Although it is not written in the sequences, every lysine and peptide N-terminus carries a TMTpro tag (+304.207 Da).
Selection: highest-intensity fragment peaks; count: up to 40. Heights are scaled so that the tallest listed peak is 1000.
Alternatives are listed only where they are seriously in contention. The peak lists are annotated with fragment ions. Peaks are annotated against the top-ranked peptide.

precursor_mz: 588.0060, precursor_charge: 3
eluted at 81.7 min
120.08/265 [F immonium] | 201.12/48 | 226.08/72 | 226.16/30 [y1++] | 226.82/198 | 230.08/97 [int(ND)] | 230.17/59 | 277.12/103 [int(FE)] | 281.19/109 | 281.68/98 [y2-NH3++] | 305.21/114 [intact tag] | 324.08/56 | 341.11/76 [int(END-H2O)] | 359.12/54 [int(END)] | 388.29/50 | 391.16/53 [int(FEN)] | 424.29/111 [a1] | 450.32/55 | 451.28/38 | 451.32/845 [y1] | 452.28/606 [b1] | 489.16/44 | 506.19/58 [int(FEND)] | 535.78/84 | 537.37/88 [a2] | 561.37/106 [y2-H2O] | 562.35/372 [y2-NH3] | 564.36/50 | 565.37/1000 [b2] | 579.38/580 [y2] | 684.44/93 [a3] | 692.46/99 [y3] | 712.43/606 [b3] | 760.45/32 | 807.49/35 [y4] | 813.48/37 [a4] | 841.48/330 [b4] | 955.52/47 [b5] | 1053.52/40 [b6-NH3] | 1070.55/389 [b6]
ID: FIFENDLQK (very strong)
PTMs: only the fixed ones
Elemental formula: C70[13C]14H130N14[15N]4O22
From protein: Uncharacterized protein (Bd3296, Q6MI73)
Location: 41-49
Taxon: Bdellovibrio bacteriovorus
Stretches of unproven order: none

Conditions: Origin (species): Bdellovibrio bacteriovorus HD100. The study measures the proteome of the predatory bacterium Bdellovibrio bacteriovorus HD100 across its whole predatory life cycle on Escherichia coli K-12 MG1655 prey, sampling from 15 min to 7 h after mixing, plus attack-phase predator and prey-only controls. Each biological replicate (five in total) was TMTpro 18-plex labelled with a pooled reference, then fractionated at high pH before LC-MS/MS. Sample conditions: strain: HD100 and K-12 MG1655; material: cell pellet; genotype: wild type; medium: Ca/HEPES buffer. Peptides were generated by digestion with trypsin. The mass spectrometer used for acquisition was Orbitrap Fusion Lumos.